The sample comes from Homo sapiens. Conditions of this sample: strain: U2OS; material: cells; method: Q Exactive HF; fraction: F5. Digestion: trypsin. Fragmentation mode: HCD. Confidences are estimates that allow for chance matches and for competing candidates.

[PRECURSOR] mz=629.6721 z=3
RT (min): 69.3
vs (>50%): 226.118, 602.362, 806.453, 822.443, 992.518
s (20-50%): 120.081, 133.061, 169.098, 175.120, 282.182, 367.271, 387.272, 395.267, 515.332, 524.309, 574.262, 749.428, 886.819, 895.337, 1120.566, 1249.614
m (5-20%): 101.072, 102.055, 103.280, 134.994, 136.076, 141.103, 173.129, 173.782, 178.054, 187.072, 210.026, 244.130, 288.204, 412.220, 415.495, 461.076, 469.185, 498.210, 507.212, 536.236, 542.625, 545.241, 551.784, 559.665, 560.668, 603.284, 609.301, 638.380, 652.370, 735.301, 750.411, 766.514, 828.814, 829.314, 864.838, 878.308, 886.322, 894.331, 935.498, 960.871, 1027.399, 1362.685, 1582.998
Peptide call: [Carbamyl]-SLPALIEQGEGFSQVLR
Estimated probability: 0.99
PTMs: carbamylation on the N-terminus
Molecular formula: C83H135N23O27
Precursor error: +2.5 ppm
Intensity explained: 67%
Bonds covered: 13 of 16
Protein: Kinetochore-associated protein NSL1 homolog (NSL1, Q96IY1)
Taxon: Homo sapiens
Annotation: 101.072 is immonium Q | 102.055 is immonium E | 120.081 is immonium F | 141.103 is int(PA-CO) | 169.098 is int(PA) | 175.120 is y1 | 187.072 is int(GE) | 226.118 is b2-H2O | 244.130 is b2 | 282.182 is int(LPA) | 288.204 is y2 | 387.272 is y3 | 395.267 is int(LPAL) | 412.220 is b4 | 515.332 is y4 | 524.309 is int(PALIE) | 551.784 is y10-H2O²⁺ | 602.362 is y5 | 652.370 is int(PALIEQ) | 749.428 is y6 | 806.453 is y7 | 822.443 is y15²⁺ | 935.498 is y8 | 992.518 is y9 | 1120.566 is y10 | 1249.614 is y11